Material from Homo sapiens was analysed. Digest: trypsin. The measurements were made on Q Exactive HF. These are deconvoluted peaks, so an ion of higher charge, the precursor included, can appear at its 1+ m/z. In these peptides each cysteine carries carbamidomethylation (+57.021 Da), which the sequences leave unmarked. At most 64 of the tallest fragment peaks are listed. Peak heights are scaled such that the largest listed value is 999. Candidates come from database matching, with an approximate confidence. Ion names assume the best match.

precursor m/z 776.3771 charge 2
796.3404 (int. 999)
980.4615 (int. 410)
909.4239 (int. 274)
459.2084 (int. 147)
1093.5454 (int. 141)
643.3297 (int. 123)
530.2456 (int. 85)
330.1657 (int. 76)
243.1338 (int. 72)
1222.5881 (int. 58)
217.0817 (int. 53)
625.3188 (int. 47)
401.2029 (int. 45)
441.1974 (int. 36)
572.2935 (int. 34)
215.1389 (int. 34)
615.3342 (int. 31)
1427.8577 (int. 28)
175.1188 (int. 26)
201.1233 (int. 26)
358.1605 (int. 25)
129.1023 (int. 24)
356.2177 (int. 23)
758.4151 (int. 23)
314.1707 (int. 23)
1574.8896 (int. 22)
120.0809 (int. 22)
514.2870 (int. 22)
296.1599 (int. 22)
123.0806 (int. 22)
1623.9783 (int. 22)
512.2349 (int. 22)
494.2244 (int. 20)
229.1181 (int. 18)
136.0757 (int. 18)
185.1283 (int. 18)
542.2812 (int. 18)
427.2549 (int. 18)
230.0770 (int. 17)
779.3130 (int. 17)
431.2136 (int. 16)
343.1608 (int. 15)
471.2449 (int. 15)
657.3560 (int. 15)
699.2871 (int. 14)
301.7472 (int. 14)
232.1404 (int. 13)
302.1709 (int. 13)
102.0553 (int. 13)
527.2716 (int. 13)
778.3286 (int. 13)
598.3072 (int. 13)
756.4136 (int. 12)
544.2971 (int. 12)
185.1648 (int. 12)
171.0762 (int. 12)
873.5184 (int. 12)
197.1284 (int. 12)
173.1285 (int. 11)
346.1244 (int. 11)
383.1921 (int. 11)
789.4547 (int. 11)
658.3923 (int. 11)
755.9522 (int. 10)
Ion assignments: 175.1188 y1 +R, 232.1404 y2 +G, 699.2871 y6, 796.3404 y7 +P, 909.4239 y8 +L, 980.4615 y9 +A, 1093.5454 y10 +I, 1222.5881 y11 +Q[+0.9840], 217.0817 b2 +TD, 330.1657 b3 +I, 459.2084 b4 +Q[+0.9840], 572.2935 b5 +I, 643.3297 b6 +A, 756.4136 b7 +L, 778.3286 y7-H2O, 779.3130 y7-NH3, 441.1974 b4-H2O, 625.3188 b6-H2O, 302.1709 a3, 431.2136 a4, 544.2971 a5, 615.3342 a6, 185.1283 IA internal, 201.1233 DI-CO internal, 215.1389 IQ[+0.9840]-CO internal, 229.1181 DI internal, 243.1338 IQ[+0.9840] internal, 314.1707 Q[+0.9840]IA internal, 356.2177 IQ[+0.9840]I internal, 358.1605 DIQ[+0.9840] internal, 427.2549 IQ[+0.9840]IA internal, 471.2449 DIQ[+0.9840]I internal, 136.0757 Y immonium
Hits:
  TDIQ[+0.9840]IALPSGCYGR (prob. 99%)
Mods: deamidation on Q4
Formula: C66H106N18O23S
Calculated mass: 1550.7399 Da
Mass error: -0.2 ppm
Matched intensity: 82%
Cleavages seen: 9 of 13
Source protein: Deoxyuridine 5'-triphosphate nucleotidohydrolase, mitochondrial (DUT, P33316)
Protein's organism: Homo sapiens
Order not shown by the fragments: T1-D2, S9-Y12